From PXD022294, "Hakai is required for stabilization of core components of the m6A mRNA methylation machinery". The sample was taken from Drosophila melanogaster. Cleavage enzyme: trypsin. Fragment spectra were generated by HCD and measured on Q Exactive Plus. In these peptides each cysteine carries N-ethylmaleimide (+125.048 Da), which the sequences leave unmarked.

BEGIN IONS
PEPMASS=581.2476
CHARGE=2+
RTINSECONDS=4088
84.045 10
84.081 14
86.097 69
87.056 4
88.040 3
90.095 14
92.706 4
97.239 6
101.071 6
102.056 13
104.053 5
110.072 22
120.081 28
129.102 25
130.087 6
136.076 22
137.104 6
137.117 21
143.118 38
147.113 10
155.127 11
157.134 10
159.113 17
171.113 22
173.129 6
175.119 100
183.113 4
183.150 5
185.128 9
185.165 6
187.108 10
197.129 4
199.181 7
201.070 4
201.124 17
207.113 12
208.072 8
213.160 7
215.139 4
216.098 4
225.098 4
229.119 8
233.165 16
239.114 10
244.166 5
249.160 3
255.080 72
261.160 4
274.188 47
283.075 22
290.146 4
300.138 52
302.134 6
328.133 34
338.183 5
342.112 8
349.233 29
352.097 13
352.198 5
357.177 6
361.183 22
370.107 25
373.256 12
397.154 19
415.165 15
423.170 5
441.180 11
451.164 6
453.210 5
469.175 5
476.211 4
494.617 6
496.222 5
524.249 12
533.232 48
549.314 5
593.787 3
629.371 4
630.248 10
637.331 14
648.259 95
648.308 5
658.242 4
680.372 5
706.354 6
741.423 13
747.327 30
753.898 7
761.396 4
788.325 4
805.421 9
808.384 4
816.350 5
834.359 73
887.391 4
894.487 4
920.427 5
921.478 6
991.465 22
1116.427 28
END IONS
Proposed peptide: CVSVDGDADR [0.99]
Modified residues: only the fixed ones
Chemical formula: C45H72N14O20S
Calculated monoisotopic mass: 1160.4768 Da
Matched intensity: 35%
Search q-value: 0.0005
From protein: Phosphoacetylglucosamine mutase (nst, Q9VTZ4)
Position in protein: 279-288
Protein's organism: Drosophila melanogaster
Precursor neutral mass: 1160.481 Da
Order not fixed by the main ion series: C1-V2
Identified fragments: [(88.040, "Imm-D"), (175.119, "y1"), (201.070, "a1"), (290.146, "y2"), (300.138, "a2"), (302.134, "internal-SVD"), (328.133, "b2"), (361.183, "y3"), (397.154, "b3-H2O"), (415.165, "b3"), (476.211, "y4"), (496.222, "b4-H2O"), (533.232, "y5"), (630.248, "y6-H2O"), (648.259, "y6"), (747.327, "y7"), (816.350, "y8-H2O"), (834.359, "y8")]